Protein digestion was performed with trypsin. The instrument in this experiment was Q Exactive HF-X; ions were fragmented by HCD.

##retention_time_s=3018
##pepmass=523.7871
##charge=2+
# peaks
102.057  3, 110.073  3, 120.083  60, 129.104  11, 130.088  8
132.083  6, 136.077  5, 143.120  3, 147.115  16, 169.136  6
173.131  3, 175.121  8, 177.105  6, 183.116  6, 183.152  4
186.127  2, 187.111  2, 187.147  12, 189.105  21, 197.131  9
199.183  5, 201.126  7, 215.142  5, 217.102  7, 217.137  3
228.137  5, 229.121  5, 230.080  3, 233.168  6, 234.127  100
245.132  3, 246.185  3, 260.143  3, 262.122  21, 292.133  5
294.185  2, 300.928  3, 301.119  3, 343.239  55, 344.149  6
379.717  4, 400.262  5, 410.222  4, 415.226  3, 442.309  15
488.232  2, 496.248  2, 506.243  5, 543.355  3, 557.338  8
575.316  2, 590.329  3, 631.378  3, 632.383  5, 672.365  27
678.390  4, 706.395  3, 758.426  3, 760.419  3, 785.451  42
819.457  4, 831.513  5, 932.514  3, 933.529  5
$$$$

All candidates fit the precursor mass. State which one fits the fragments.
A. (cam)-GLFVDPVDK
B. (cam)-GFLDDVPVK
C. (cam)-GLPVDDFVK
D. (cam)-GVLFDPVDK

B, that is, (cam)-GFLDDVPVK. The b and y ion matches total 5 for A, 9 for B, 5 for C and 2 for D.

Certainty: very likely, 85%
Peak assignments: 120.083 imm F; 129.104 y1-H2O; 130.088 y1-NH3; 147.115 y1; 169.136 VP-CO internal; 197.131 VP internal; 201.126 LD-CO internal; 229.121 LD internal; 234.127 a2; 246.185 y2; 262.122 b2; 343.239 y3; 344.149 LDD internal; 442.309 y4; 557.338 y5; 672.365 y6; 785.451 y7; 932.514 y8